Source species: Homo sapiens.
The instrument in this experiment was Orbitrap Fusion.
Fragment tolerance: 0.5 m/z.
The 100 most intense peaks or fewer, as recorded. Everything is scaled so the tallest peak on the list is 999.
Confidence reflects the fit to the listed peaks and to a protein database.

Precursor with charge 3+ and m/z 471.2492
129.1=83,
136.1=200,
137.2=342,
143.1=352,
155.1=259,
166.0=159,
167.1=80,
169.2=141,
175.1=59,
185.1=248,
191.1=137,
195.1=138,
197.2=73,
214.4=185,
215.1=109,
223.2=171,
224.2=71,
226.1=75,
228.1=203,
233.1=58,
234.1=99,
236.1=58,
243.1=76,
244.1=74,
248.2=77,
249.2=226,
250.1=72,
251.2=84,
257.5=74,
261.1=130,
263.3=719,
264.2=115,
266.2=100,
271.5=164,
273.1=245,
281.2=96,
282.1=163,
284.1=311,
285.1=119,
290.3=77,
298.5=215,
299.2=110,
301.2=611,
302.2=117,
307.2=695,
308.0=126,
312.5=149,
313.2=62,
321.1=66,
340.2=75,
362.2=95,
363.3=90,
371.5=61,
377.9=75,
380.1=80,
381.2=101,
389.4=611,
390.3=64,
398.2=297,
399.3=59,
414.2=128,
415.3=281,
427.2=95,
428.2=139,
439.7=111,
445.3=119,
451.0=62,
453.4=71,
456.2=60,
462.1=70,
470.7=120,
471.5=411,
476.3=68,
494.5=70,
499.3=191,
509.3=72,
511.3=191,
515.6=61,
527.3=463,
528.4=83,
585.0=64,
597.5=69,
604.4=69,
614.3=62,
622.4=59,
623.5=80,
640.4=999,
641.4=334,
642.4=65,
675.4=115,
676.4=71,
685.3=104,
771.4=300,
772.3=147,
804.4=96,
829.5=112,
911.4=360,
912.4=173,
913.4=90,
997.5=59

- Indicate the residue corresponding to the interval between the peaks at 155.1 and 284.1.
  The gap equals 129.0 and corresponds to glutamate (E), which has a residue mass of 129.0.

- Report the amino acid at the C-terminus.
  Lysine, K.

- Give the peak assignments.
  155.1  y1 +K(+8.01)
284.1  y2 +E
143.1  y2^2+
398.2  y3 +N
511.3  y4 +L
640.4  y5 +E
771.4  y6 +M
195.1  b2 +HG
445.3  b4 +K(+8.01)N
223.2  b4^2+
301.2  b8^3+
137.2  y1-H2O
266.2  y2-H2O
381.2  y3-NH3
622.4  y5-H2O
313.2  b3-H2O
428.2  b4-NH3
997.5  b9-NH3
399.3  y3 iso1
772.3  y6 iso1

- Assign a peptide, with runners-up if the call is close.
  HGK(+8.01)NPVMELNEK(+8.01)
Confidence in the match: confident

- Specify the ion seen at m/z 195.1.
  That peak, m/z 195.1, is b2: the first 2 residues (HG), charge 1+.

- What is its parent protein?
  Interleukin enhancer-binding factor 3 (ILF3, Q12906), residues 524 to 535.

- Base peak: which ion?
  At m/z 640.4: y5, corresponding to the last 5 residues (ELNEK), charge 1+.